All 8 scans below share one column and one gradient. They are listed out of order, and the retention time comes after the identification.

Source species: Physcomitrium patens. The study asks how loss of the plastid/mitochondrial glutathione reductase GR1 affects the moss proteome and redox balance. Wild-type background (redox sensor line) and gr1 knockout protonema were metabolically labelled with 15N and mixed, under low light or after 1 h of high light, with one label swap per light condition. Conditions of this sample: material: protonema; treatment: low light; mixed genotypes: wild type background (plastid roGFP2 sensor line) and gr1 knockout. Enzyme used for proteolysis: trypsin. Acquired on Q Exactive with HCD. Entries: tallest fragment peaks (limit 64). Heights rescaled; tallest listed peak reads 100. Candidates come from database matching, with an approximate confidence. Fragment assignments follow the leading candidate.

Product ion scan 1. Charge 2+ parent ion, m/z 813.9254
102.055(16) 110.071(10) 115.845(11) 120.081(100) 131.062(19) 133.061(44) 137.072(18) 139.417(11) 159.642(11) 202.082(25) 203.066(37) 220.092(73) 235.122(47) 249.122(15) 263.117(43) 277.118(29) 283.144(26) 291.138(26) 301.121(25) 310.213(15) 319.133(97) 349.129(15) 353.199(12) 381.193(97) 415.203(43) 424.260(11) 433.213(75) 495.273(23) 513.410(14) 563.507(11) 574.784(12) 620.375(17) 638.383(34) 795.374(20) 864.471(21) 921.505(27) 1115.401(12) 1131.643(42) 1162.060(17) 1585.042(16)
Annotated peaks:
ion	m/z
y(1) +N	133.061
y(2) +S	220.092
y(3) +E	349.129
b(6)	638.383
b(8) +PE	864.471
b(9) +G	921.505
b(11) +PI	1131.643
y(2)-18	202.082
y(2)-17	203.066
b(6)-18	620.375
internal PVL	310.213
immonium E	102.055
immonium F	120.081
Ranking:
1) VPVLQTPEGPIFESN [98%]
tR = 165.5 min

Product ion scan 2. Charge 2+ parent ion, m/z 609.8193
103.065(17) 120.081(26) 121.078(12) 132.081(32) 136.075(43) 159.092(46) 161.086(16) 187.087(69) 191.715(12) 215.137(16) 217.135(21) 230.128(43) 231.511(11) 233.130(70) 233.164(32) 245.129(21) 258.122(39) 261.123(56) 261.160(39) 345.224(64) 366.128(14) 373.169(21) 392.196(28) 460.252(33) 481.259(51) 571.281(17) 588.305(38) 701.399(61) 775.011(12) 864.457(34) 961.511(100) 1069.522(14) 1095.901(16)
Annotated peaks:
ion	m/z
y(3) +GLR	345.224
y(4) +N(deam)	460.252
y(5) +Q	588.305
y(6) +I	701.399
y(7) +Y	864.457
y(8) +P	961.511
y(8)^2	481.259
b(2) +AW	258.122
y(5)-17	571.281
a(2)	230.128
internal PY-28	233.130
internal PY	261.123
immonium Y	136.075
immonium W	159.092
Ranking:
1) AWPYIQN(deam)GLR [99%]
tR = 140.5 min

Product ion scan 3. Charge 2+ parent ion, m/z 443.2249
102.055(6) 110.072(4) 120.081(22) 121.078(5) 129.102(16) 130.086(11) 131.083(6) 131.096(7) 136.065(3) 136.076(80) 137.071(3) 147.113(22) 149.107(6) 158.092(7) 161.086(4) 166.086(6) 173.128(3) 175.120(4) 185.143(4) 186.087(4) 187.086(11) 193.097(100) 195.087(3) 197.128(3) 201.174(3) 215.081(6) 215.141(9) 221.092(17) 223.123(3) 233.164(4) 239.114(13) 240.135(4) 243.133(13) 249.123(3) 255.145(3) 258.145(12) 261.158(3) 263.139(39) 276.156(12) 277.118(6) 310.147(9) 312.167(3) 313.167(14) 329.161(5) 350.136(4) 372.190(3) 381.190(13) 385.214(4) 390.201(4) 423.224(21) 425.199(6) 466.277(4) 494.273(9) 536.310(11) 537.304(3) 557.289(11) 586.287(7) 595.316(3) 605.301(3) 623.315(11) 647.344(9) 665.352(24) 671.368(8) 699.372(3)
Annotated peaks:
ion	m/z
y(1) +F	166.086
y(2) +P	263.139
y(6)	647.344
b(2) +TH	239.114
b(3) +A	310.147
b(4) +A	381.190
b(5) +I	494.273
b(6) +E	623.315
b(6)^2	312.167
b(6)-18	605.301
a(5)	466.277
a(6)	595.316
immonium E	102.055
immonium H	110.072
immonium F	120.081
Ranking:
1) THAAIEPF [99%]
tR = 95.3 min

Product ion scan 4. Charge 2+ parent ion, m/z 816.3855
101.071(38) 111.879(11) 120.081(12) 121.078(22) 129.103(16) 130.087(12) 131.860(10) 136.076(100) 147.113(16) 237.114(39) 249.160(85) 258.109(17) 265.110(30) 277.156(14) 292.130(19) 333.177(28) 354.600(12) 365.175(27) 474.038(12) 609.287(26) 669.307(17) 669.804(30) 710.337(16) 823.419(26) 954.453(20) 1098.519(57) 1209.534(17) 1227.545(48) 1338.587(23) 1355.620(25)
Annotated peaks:
ion	m/z
y(1) +K	147.113
y(3) +GE	333.177
y(5) +FE	609.287
y(6) +T	710.337
y(7) +L	823.419
y(8) +M	954.453
y(10) +GS	1098.519
y(11) +E	1227.545
y(12) +Q	1355.620
b(2) +LY	277.156
y(1)-18	129.103
y(1)-17	130.087
y(11)-18	1209.534
y(12)-18^2	669.307
y(12)-17^2	669.804
b(12)-18	1338.587
a(2)	249.160
internal QE	258.109
internal YQ	292.130
immonium Q	101.071
immonium F	120.081
immonium Y	136.076
Ranking:
1) LYQEGSMLTFEGEK [99%]
tR = 132.1 min

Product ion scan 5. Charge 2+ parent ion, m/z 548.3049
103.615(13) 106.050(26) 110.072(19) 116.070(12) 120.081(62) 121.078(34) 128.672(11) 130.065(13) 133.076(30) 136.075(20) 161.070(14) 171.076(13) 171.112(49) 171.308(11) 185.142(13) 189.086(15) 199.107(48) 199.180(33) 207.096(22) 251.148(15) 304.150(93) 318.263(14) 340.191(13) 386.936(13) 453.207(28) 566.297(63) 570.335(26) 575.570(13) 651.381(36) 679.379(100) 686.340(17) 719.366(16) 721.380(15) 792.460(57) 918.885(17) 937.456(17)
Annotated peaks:
ion	m/z
y(1) +S	106.050
y(2) +T	207.096
y(3) +P	304.150
b(5)	566.297
b(6) +L	679.379
b(6)^2	340.191
b(7) +I	792.460
y(2)-18	189.086
a(2)	199.180
a(6)	651.381
internal PT-28	171.112
internal PT	199.107
internal HL	251.148
internal LDSH	453.207
immonium H	110.072
Ranking:
1) LLDSHLIPTS [98%]
tR = 131.9 min

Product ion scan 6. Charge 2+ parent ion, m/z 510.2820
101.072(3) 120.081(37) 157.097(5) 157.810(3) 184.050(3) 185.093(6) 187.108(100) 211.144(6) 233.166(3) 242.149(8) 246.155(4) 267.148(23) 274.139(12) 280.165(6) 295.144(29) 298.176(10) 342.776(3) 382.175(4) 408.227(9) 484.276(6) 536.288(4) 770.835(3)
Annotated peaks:
ion	m/z
y(2) +PA	187.108
y(3) +S	274.139
y(5) +PL	484.276
b(2) +FF	295.144
b(3) +I	408.227
b(4) +Q	536.288
a(2)	267.148
internal SP-28	157.097
internal SP	185.093
internal PL	211.144
internal IQ	242.149
internal PLS-18	280.165
internal PLS	298.176
immonium Q	101.072
immonium F	120.081
Ranking:
1) FFIQPLSPA [99%]
tR = 167.7 min

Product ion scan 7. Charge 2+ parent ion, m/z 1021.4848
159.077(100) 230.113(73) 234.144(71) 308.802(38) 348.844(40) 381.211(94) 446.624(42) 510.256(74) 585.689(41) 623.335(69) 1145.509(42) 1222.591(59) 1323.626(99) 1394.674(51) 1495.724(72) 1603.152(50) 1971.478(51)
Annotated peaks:
ion	m/z
y(2) +SK	234.144
y(3) +F	381.211
y(4) +E	510.256
y(5) +L	623.335
y(10)	1222.591
y(11) +T	1323.626
y(12) +A	1394.674
y(13) +T	1495.724
b(2) +SA	159.077
b(3) +A	230.113
Ranking:
1) SAASTETATNEENILEFSK [99%]
tR = 131.2 min

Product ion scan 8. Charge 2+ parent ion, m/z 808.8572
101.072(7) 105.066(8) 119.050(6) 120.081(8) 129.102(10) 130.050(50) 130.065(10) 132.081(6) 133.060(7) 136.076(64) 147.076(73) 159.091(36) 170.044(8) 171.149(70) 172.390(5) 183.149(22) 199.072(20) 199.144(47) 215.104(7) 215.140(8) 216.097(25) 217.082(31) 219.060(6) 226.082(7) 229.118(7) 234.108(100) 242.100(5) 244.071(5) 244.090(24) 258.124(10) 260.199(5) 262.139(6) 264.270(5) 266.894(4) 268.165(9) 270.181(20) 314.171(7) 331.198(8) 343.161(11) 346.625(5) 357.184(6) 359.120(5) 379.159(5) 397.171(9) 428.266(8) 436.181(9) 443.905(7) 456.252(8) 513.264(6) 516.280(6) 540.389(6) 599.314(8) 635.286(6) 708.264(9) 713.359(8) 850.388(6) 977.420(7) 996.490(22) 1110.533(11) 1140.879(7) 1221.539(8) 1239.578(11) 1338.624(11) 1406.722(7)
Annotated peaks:
ion	m/z
y(1) +Q	147.076
y(2) +S	234.108
y(3) +Y	397.171
b(2) +VV	199.144
b(3) +A	270.181
y(1)-17	130.050
y(2)-18	216.097
y(2)-17	217.082
y(3)-18	379.159
y(4)-18	436.181
a(2)	171.149
internal NE-18	226.082
internal NE	244.090
internal AW	258.124
internal DNE	359.120
immonium Q	101.072
immonium Y	136.076
immonium W	159.091
Ranking:
1) VVAWYDNEWGYSQ [99%]
tR = 165.9 min